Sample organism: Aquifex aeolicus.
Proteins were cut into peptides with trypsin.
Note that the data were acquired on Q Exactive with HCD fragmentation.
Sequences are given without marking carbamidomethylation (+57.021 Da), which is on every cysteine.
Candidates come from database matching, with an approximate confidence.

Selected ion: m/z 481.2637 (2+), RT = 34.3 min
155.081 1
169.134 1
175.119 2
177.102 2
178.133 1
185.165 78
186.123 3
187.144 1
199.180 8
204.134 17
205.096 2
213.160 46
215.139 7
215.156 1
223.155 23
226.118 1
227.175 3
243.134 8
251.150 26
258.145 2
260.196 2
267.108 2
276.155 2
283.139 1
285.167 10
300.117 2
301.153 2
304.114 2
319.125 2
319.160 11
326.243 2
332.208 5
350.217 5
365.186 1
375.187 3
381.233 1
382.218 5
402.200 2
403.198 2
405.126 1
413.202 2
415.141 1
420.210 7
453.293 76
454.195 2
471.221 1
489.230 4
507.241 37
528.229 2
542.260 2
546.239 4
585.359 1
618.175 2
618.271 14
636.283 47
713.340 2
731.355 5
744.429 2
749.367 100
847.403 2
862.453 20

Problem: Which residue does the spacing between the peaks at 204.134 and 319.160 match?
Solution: The gap comes to 115.026. The residue that fits is aspartate (D), residue mass 115.027.

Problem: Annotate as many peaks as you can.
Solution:
204.13,y2
319.16,y3
420.21,y4
507.24,y5
636.28,y6
749.37,y7
375.19,y7²⁺
862.45,y8
213.16,b2
326.24,b3
186.12,y2-H2O
301.15,y3-H2O
402.20,y4-H2O
489.23,y5-H2O
618.27,y6-H2O
731.36,y7-H2O
185.17,a2
199.18,int. LI-CO
215.14,int. IE-CO
227.18,int. LI
243.13,int. IE
304.11,int. STD

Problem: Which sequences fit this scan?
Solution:
  VLIESTDGK, almost certain

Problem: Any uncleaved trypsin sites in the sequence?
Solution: No missed sites.

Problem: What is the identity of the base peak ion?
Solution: For m/z 749.367, the assignment is y7: the last 7 residues (IESTDGK), charge 1+.